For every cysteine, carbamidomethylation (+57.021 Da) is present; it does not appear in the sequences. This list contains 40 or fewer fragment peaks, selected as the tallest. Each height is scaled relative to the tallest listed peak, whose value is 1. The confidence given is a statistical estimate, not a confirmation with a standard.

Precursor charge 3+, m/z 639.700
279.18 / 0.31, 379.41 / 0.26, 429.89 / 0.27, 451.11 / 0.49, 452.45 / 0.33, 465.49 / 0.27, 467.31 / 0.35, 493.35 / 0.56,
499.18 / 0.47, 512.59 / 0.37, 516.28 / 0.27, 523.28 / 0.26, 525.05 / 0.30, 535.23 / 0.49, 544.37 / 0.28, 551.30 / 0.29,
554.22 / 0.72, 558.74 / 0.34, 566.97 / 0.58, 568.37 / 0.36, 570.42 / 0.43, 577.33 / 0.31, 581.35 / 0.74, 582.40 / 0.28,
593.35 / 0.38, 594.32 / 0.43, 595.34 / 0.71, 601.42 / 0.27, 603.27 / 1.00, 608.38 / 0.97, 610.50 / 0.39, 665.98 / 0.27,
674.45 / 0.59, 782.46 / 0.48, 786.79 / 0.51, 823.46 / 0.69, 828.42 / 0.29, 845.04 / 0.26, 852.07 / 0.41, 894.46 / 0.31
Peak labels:
499.18,y4
782.46,y7 +VLA
852.07,y15^2
568.37,b10^2
823.46,b15^2
570.42,y5 or b5
674.45,y12^2 or b12^2
Proposed peptide: TLIQNTDHIVVLANLPR
Chance of being right: 0.90
Calculated mass: 1916.0843 Da | Explained intensity: 20% | Cleavages seen: 4 of 16 | Precursor neutral mass: 1916.078 Da | Order not shown by the fragments: T1-L2, I3-V10, V11-A13, N14-L15, P16-R17

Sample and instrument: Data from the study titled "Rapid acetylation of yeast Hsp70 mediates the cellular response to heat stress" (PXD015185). Organism of origin: Saccharomyces cerevisiae. Digestion: trypsin. Fragment tolerance: 0.5 m/z.